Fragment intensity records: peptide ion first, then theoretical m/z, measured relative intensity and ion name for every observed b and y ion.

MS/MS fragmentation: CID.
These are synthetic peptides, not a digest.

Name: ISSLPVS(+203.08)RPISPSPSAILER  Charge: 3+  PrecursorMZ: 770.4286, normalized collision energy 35
401.239 40 b4
485.272 20 y9^2+
528.788 10 y10^2+
627.359 10 b10^2+
633.856 10 y12^2+
711.907 20 y13^2+
785.452 10 y7
854.959 80 b15^2+
856.963 30 y14^2+
906.497 10 y15^2+
955.023 699 y16^2+
969.536 20 y9
1011.565 20 y17^2+
1055.081 999 y18^2+
1056.568 50 y10
1098.597 20 y19^2+

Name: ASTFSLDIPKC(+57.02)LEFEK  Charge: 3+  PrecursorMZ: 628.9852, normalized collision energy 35
582.310 154 y9^2+
696.366 154 y11^2+
739.882 615 y12^2+
813.416 615 y13^2+
863.940 999 y14^2+

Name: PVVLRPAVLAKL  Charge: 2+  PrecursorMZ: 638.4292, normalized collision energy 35
197.128 30 b2
260.197 100 y2
296.197 30 b3
331.234 60 y3
331.721 10 b6^2+
367.240 10 b7^2+
409.281 20 b4
416.774 60 b8^2+
444.318 70 y4
473.316 210 b9^2+
508.834 120 b10^2+
540.369 100 y10^2+
543.386 20 y5
565.382 160 b5
572.882 210 b11^2+
589.903 20 y11^2+
711.476 70 y7
733.472 30 b7
832.540 280 b8
867.577 40 y8
945.624 420 b9
980.661 40 y9
1016.661 999 b10
1079.730 70 y10

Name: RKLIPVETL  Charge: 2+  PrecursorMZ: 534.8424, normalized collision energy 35
233.150 110 y2
285.203 20 b2
354.250 40 b6^2+
362.192 50 y3
398.287 40 b3
418.771 250 b7^2+
456.792 80 y8^2+
461.261 40 y4
469.295 999 b8^2+
511.371 509 b4
558.313 270 y5
608.424 10 b5
671.397 30 y6
707.493 150 b6
836.535 240 b7
937.583 50 b8

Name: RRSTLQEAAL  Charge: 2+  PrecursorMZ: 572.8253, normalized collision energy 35
203.139 41 y2
307.690 41 b5^2+
313.210 82 b2
371.720 143 b6^2+
400.242 41 b3
436.241 999 b7^2+
471.759 530 b8^2+
494.775 41 y9^2+
507.278 795 b9^2+
614.373 20 b5
988.542 20 y9

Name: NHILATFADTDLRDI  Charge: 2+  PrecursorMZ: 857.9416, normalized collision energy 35
252.109 164 b2
365.193 561 b3
399.219 55 b7^2+
403.230 150 y3
424.211 14 y7^2+
459.730 27 y8^2+
478.277 246 b4
492.251 41 b9^2+
516.314 671 y4
533.264 27 y9^2+
542.775 41 b10^2+
549.314 370 b5
583.788 110 y10^2+
600.288 68 b11^2+
619.307 96 y11^2+
631.341 178 y5
650.362 274 b6
656.830 68 b12^2+
675.849 96 y12^2+
732.389 424 y6
734.881 506 b13^2+
792.394 903 b14^2+
797.430 233 b7
800.920 452 y14^2+
847.416 219 y7
868.468 164 b8
918.453 561 y8
983.495 164 b9
1065.521 479 y9
1084.542 41 b10
1166.569 821 y10
1199.569 301 b11
1237.606 862 y11
1312.653 110 b12
1350.690 999 y12
1463.774 452 y13

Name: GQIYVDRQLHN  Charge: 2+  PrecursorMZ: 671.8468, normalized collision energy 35
270.120 100 y2
299.171 70 b3
383.204 50 y3
391.699 20 y6^2+
416.719 20 b7^2+
441.233 20 y7^2+
462.235 50 b4
511.262 90 y4
522.765 160 y8^2+
537.291 70 b9^2+
561.303 100 b5
579.307 130 y9^2+
605.820 999 b10^2+
643.336 400 y10^2+
667.363 20 y5
782.390 90 y6
832.431 70 b7
881.459 170 y7
960.490 130 b8
1044.522 110 y8
1073.574 400 b9
1157.606 30 y9

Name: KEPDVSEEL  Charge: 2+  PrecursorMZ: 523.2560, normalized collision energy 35
258.145 80 b2
261.145 220 y2
355.198 20 b3
390.187 60 y3
393.187 40 b7^2+
457.709 989 b8^2+
470.225 90 b4
477.219 609 y4
569.293 989 b5
576.288 60 y5
656.325 190 b6
691.314 20 y6
785.368 719 b7
788.367 410 y7
914.410 999 b8
917.410 10 y8

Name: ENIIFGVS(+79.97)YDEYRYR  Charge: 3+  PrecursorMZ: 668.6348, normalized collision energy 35
244.093 20 b2
329.177 10 y4^2+
338.182 10 y2
357.177 30 b3
451.212 10 y6^2+
470.261 30 b4
616.243 230 y8^2+
617.329 110 b5
657.347 50 y4
694.288 789 y10^2+
767.822 999 y11^2+
773.419 10 b7
824.364 330 y12^2+
880.906 90 y13^2+
937.927 10 y14^2+

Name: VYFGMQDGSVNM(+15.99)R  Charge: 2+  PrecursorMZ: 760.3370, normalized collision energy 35
263.139 50 b2
322.154 30 y2
410.207 30 b3
436.197 220 y3
467.229 20 b4
527.226 30 y9^2+
535.266 100 y4
555.737 20 y10^2+
598.269 90 b5
622.298 90 y5
629.271 999 y11^2+
679.319 290 y6
710.803 80 y12^2+
726.328 100 b6
794.346 280 y7
841.355 130 b7
898.376 30 b8
922.405 280 y8
985.408 40 b9
1053.445 80 y9
1084.477 80 b10
1110.467 270 y10
1198.520 20 b11
1257.535 130 y11
1345.555 20 b12

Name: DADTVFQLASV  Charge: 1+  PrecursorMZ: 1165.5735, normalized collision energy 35
502.214 20 b5
517.298 40 y5
649.283 20 b6
664.366 70 y6
763.435 10 y7
777.341 120 b7
864.483 10 y8
890.425 519 b8
961.463 999 b9
979.509 10 y9
1048.495 689 b10
1050.547 20 y10